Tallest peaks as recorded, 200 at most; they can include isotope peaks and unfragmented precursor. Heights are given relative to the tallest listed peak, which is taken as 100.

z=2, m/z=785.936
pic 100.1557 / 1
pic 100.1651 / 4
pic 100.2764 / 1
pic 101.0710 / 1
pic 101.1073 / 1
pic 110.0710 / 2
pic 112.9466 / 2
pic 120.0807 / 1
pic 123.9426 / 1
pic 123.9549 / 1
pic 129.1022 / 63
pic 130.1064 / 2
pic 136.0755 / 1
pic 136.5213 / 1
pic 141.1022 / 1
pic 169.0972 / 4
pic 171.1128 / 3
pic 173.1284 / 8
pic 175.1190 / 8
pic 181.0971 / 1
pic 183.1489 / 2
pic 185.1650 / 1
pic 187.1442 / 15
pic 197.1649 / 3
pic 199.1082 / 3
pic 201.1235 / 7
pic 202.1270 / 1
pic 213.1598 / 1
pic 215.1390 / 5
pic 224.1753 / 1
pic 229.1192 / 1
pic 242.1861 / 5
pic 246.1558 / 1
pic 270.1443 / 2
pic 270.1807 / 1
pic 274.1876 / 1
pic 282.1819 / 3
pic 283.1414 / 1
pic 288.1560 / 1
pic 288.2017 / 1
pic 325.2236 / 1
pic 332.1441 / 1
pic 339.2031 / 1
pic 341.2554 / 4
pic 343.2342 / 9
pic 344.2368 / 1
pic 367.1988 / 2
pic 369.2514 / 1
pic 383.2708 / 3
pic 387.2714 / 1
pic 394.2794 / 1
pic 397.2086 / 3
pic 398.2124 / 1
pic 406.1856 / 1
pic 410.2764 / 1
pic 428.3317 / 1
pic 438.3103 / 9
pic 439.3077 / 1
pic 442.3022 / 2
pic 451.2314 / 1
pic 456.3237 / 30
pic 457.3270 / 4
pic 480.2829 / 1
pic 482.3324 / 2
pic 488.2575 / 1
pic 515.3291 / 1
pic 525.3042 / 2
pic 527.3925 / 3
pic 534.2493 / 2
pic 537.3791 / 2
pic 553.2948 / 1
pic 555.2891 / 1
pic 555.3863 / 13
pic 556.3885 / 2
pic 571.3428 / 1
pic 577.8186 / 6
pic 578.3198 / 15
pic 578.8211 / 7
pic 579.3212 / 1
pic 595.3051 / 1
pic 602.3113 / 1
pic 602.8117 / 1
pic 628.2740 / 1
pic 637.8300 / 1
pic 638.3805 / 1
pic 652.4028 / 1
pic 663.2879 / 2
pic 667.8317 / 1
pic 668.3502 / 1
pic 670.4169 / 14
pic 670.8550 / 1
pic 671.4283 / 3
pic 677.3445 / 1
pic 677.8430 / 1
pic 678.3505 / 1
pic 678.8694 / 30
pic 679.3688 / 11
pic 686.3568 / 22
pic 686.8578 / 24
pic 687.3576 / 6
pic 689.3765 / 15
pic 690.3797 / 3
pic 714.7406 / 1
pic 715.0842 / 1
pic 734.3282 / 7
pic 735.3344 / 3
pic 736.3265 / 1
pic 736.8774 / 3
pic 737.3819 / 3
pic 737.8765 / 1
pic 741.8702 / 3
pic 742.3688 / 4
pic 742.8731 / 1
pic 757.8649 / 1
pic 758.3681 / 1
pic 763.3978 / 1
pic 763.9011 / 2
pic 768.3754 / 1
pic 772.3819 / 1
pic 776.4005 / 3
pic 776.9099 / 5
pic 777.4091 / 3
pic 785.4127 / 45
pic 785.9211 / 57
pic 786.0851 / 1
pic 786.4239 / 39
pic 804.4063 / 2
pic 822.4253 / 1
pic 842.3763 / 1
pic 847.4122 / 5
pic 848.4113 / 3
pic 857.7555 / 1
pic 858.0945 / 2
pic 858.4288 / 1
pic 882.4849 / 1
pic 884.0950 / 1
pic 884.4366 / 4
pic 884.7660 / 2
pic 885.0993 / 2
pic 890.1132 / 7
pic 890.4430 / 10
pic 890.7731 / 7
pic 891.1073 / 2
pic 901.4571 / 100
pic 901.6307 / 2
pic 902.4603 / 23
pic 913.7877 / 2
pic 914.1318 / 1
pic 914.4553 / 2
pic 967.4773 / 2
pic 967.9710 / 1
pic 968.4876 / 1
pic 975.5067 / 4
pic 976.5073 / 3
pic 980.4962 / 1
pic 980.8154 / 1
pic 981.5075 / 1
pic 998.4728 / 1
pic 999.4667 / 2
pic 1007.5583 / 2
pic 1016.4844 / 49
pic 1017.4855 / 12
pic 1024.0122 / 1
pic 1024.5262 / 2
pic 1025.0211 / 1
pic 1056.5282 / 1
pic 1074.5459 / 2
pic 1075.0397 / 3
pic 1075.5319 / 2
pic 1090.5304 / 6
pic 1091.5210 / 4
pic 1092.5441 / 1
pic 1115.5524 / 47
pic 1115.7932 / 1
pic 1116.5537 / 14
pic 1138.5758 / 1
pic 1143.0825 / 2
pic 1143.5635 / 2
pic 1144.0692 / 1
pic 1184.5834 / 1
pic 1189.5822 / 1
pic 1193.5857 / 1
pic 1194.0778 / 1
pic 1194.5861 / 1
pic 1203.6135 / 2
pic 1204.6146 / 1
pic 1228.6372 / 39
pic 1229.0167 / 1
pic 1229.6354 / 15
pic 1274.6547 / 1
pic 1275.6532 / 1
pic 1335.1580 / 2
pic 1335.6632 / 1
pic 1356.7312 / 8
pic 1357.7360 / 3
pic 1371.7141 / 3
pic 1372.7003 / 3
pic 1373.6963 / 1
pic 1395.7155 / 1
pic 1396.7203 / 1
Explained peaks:
  175.1190 y1 +R
  274.1876 y2 +V
  387.2714 y3 +L
  515.3291 y4 +Q
  689.3765 y5 +C[+71.0371]
  804.4063 y6 +D
  901.4571 y7 +P
  451.2314 y7++
  1016.4844 y8 +D
  1115.5524 y9 +V
  1228.6372 y10 +L
  1356.7312 y11 +K
  678.8694 y11++
  215.1390 b2 +TL
  343.2342 b3 +K
  555.3863 b5 +LV
  670.4169 b6 +D
  884.4366 y7-NH3
  998.4728 y8-H2O
  999.4667 y8-NH3
  325.2236 b3-H2O
  438.3103 b4-H2O
  537.3791 b5-H2O
  652.4028 b6-H2O
  187.1442 a2
  527.3925 a5
  185.1650 internal LV-CO
  213.1598 internal LV
  242.1861 internal LK
  341.2554 internal KLV
  628.2740 internal PDC[+71.0371]QL
  101.0710 imm(Q)
  101.1073 imm(K)
  344.2368 b3 isotope
  556.3885 b5 isotope
  679.3688 y11++ isotope
  690.3797 y5 isotope
  902.4603 y7 isotope
  1017.4855 y8 isotope
  1116.5537 y9 isotope
  1229.6354 y10 isotope
  1357.7360 y11 isotope
Suggested sequence: TLKLVDPDC[+71.0371]QLVR - 0.70; or another sequence or form - 0.30
Precursor neutral mass: 1569.857 Da

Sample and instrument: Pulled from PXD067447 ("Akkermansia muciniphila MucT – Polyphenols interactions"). The sample comes from Akkermansia muciniphila ATCC BAA-835. Digested with trypsin. The instrument was Orbitrap Exploris 480, and the fragmentation method was HCD.